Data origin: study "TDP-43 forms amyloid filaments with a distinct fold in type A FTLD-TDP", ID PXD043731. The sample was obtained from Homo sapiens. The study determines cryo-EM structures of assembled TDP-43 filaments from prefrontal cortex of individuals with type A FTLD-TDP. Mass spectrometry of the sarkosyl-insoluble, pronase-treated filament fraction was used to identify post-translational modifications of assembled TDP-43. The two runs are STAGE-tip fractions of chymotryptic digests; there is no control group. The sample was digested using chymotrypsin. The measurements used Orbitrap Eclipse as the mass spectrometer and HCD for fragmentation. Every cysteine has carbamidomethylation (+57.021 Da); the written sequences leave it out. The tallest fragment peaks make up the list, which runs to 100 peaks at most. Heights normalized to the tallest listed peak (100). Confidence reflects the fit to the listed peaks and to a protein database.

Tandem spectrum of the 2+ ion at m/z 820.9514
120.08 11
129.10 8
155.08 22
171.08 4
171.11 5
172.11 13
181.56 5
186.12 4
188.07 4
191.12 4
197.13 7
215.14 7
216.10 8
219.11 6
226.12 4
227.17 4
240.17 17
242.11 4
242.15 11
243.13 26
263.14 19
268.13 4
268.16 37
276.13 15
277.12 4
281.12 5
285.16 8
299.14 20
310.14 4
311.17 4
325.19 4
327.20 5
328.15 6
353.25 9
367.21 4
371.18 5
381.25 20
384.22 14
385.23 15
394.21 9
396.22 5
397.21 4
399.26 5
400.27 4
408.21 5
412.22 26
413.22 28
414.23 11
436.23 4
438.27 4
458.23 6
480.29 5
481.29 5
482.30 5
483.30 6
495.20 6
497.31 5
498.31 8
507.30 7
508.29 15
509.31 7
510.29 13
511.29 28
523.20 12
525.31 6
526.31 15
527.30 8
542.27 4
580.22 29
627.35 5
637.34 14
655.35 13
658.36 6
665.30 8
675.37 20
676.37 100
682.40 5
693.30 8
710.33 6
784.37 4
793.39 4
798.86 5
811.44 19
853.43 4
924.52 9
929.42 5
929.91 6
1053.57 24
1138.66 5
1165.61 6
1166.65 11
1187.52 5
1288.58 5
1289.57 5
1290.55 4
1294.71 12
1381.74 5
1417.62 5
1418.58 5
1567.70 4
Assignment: RNVQALEIELQSQL, 90%
PTMs: none
Molecular formula: C70H121N21O24
Bonds covered: 7 of 13
From protein: Keratin, type I cytoskeletal 10 (KRT10, P13645)
Precursor neutral mass: 1639.888 Da
Termini: one end was not made by the enzyme
Order not shown by the fragments: R1-L6, Q13-L14
Fragment assignments:
| m/z | ion |
|---|---|
| 242.15 | y2-H2O |
| 243.13 | y2-NH3 |
| 682.40 | b6 |
| 811.44 | b7 |
| 924.52 | b8 |
| 1053.57 | b9 |
| 1138.66 | a10 |
| 1166.65 | b10 |
| 1294.71 | b11 |
| 1381.74 | b12 |